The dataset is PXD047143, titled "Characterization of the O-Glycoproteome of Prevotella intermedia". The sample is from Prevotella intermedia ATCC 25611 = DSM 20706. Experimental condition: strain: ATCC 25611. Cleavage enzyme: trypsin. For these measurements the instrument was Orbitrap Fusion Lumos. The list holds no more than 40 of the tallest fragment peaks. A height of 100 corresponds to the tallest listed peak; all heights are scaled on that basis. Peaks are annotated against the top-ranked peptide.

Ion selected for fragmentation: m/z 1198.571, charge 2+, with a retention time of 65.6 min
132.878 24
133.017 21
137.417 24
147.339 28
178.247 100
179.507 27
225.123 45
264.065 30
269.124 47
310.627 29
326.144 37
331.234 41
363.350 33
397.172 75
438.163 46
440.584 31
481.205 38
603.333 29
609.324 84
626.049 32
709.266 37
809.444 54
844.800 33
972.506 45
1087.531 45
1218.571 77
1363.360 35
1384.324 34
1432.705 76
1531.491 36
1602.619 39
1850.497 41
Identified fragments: 225.123 b2; 269.124 int(GPN); 326.144 int(GPNG); 331.234 y3; 397.172 b4; 609.324 y5; 809.444 y7; 972.506 y8; 1087.531 y9; 1218.571 y10; 1432.705 y12
Proposed peptide: [Gln->pyro-Glu]-QLDGLGPNGETIMDYSIYDAIK
Confidence: very likely, 90%
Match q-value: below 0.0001
Observed mass: 2395.127 Da
Order not fixed by the main ion series: Q1-L2, D3-G4, L5-E10, T11-I12, S16-I17, Y18-D19, A20-K22